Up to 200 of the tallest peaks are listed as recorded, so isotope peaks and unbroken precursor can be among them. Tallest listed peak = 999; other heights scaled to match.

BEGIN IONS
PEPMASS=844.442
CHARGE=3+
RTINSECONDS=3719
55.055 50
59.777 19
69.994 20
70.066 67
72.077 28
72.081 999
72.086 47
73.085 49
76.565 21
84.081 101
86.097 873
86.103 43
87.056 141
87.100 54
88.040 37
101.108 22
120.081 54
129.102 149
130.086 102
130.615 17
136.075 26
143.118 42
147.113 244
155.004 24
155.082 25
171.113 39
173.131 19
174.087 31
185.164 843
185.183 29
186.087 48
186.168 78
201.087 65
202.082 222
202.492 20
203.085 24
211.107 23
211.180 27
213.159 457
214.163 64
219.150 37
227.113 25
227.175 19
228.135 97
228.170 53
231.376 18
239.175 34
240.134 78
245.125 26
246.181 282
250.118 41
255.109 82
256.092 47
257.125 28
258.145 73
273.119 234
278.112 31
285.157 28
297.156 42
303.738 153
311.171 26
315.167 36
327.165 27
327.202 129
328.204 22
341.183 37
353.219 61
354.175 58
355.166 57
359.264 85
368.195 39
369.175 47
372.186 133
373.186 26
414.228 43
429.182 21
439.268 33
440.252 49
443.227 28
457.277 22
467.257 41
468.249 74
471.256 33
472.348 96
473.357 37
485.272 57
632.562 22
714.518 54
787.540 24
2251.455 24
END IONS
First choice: VLNSAVANAENNFSLDREDLIVK
Match confidence: 90%
Lower-ranked matches: none
Modifications: none
Calculated mass: 2530.3027 Da
Share of listed intensity explained: 80%
Backbone bonds with an ion: 7 of 22
From protein: Large ribosomal subunit protein uL22 (rplV, A0A3F3H3R2)
Residues: 55-77
Taxon: Fructobacillus tropaeoli
Measured neutral mass: 2530.304 Da
Order taken from the database: V1-L2, S4-A5, V6-D19
Peak identities:
V immonium: 72.081
L/I immonium: 86.097
a2+: 185.164
b2+: 213.159
y2+: 246.181
y1+: 147.113
internal-NSA: 273.119
internal-NS: 202.082
y1-H2O+: 129.102
N immonium: 87.056
internal-NSAV: 372.186
b3+: 327.202
y1-NH3+: 130.086
K-NH3 immonium: 84.081
internal-LN: 228.135
y4+: 472.348
y3+: 359.264
internal-NSA-H2O: 255.109
internal-SAV-H2O: 240.134
a2+ M+1: 186.168
b5-NH3+: 468.249
internal-SAV: 258.145
internal-AE: 201.087
b2+ M+1: 214.163
b5+: 485.272
L/I immonium M+1: 87.100
F immonium: 120.081
y2-H2O+: 228.170
V immonium M+1: 73.085
internal-AN: 186.087
internal-AV-CO: 143.118
internal-LNS-H2O: 297.156
b5-H2O+: 467.257
internal-AV: 171.113
D immonium: 88.040
internal-LNS: 315.167
internal-NS-CO: 174.087
internal-VAN: 285.157
internal-ANA: 257.125
internal-NSAV M+1: 373.186
internal-NS M+1: 203.085
b3+ M+1: 328.204
a5+: 457.277
K immonium: 101.108
internal-LI: 227.175

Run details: The biological source of the sample is Fructobacillus tropaeoli. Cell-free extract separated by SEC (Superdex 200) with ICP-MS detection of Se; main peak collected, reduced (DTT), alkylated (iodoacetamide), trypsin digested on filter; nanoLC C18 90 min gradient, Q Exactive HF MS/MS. Experimental condition: strain: CRL 2034; material: cell-free extract; medium: MRSf; time: 24 h growth; extract: size-exclusion chromatography selenium peak fraction, trypsin digest. Proteolysis was carried out with trypsin. Spectra were acquired by HCD fragmentation; the instrument was Q Exactive HF.